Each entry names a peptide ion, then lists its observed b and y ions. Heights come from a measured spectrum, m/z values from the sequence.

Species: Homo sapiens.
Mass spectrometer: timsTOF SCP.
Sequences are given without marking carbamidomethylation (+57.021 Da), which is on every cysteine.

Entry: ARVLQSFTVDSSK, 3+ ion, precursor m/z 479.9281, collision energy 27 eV
234.145 390 y2
284.682 340 b5^2
321.177 208 y3
327.214 255 b3
436.204 188 y4
440.298 267 b4
535.272 999 y5
556.285 182 y10^2
568.357 647 b5
636.320 768 y6
655.389 240 b6
783.388 559 y7
802.457 284 b7
870.420 255 y8
903.505 199 b8

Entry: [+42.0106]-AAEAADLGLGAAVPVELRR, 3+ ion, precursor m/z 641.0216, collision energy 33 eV
314.135 873 b3
434.772 819 y7^2
534.320 936 y10^2
571.236 846 b6
573.347 81 y4
590.862 396 y11^2
619.372 999 y12^2
672.415 324 y5
675.914 711 y13^2
733.428 792 y14^2
768.946 756 y15^2
804.465 819 y16^2
868.986 171 y17^2
939.573 90 y8

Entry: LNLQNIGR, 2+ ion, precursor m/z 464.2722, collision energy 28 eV
228.134 604 b2
341.218 546 b3
345.224 494 y3
459.267 923 y4
469.277 273 b4
587.326 720 y5
696.404 546 b6
700.410 999 y6
814.453 412 y7

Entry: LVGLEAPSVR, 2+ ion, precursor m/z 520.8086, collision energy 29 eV
383.265 364 b4
458.272 694 y4
512.308 779 b5
529.309 999 y5
658.352 914 y6
771.436 643 y7
828.457 593 y8
927.526 398 y9

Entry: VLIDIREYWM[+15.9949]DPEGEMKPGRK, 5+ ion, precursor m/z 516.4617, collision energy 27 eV
326.244 401 b3
360.235 500 y3
423.237 794 y7^2
441.271 532 b4
451.747 802 y8^2
457.288 614 y4
516.269 999 y9^2
564.795 893 y10^2
585.383 860 y5
594.824 843 b9^2
622.309 909 y11^2
695.826 884 y12^2
716.424 483 y6
788.866 941 y13^2
845.466 598 y7
1002.562 508 b8
1012.969 418 y16^2
1031.530 254 y9
1061.503 385 b17^2

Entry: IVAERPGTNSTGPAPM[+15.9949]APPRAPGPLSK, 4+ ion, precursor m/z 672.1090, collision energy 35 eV
234.145 630 y2
444.282 311 y4
469.756 637 b9^2
510.303 398 y10^2
563.796 680 b11^2
569.341 782 b5
598.356 608 y6
619.340 941 y12^2
667.866 941 y13^2
669.393 680 y7
703.385 731 y14^2
751.911 912 y15^2
780.422 999 y16^2
830.946 753 y17^2
882.441 355 b18^2
922.547 290 y9
938.505 565 b9
1019.600 507 y10
1025.537 434 b10
1090.637 413 y11
1126.585 644 b11

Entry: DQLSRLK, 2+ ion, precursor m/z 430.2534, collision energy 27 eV
244.093 542 b2
260.197 240 y2
416.298 303 y3
444.209 318 b4
503.330 722 y4
600.310 225 b5
616.414 999 y5
713.394 157 b6
744.473 243 y6

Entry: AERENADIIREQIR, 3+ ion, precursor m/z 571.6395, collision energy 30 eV
357.188 497 b3
416.262 327 y3
450.215 634 b8^2
464.290 999 y7^2
486.231 190 b4
521.804 478 y8^2
545.304 478 y4
557.322 755 y9^2
584.807 361 b10^2
614.344 673 y10^2
671.311 253 b6
678.865 380 y11^2
713.358 502 b12^2
769.900 404 b13^2
786.338 736 b7
814.489 180 y6
899.422 205 b8

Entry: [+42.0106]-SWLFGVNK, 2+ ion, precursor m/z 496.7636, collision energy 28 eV
261.156 911 y2
316.129 370 b2
360.224 120 y3
417.246 486 y4
429.213 444 b3
564.314 763 y5
576.282 444 b4
677.398 999 y6
863.477 435 y7